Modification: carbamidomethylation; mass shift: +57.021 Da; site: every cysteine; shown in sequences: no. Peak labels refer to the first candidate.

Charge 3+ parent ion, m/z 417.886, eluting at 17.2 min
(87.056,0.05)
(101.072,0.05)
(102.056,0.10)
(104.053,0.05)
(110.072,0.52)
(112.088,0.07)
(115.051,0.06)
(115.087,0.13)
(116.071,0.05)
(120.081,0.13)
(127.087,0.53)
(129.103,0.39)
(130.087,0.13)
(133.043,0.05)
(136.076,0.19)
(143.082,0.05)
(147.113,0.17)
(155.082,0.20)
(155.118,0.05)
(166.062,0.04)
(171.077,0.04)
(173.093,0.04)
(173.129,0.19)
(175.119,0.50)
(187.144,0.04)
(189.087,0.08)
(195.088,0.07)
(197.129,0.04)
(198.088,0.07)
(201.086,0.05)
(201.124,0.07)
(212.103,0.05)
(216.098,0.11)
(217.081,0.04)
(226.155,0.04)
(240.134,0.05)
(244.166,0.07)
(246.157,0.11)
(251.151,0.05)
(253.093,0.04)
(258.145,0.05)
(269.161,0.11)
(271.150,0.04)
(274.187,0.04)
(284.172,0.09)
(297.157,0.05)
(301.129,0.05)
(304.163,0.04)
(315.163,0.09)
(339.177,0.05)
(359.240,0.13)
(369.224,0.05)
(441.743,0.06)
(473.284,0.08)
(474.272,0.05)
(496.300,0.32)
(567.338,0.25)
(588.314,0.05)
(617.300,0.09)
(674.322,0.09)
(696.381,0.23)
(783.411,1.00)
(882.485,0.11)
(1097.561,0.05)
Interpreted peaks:
y_1 +R: 175.119
y_2 +A: 246.157
y_3 +L: 359.240
y_4 +H: 496.300
y_5 +A: 567.338
y_5^2: 284.172
y_6 +E: 696.381
y_7 +S: 783.411
y_8 +V: 882.485
y_8^2: 441.743
b_2 +GP: 155.082
b_3 +G: 212.103
a_2: 127.087
GG-28 internal: 87.056
GG internal: 115.051
EA-28 internal: 173.093
TV-28 internal: 173.129
SE-28 internal: 189.087
GGT-18 internal: 198.088
EA internal: 201.086
TV internal: 201.124
GGT internal: 216.098
SE internal: 217.081
GTV-18 internal: 240.134
HL internal: 251.151
GTV internal: 258.145
imm(E): 102.056
imm(H): 110.072
imm(R-17): 112.088
Peptide call: GPGGTVSEAHLAR [99%]
Monoisotopic mass: 1250.6367 Da; Explained intensity: 65%; Bond coverage: 10 of 12; Residues the ladder does not order: G1-P2, G4-T5

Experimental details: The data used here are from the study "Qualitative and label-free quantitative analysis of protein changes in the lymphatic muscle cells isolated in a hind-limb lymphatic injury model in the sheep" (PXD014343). Sample organism: Ovis aries. Recorded for this sample: material: primary lymphatic muscle cells (cultured); medium: DMEM high glucose with 10% fetal bovine serum; pooling: cells pooled from three sheep by leg of origin. Digestion of the proteins employed trypsin. Note that the instrument was Q Exactive.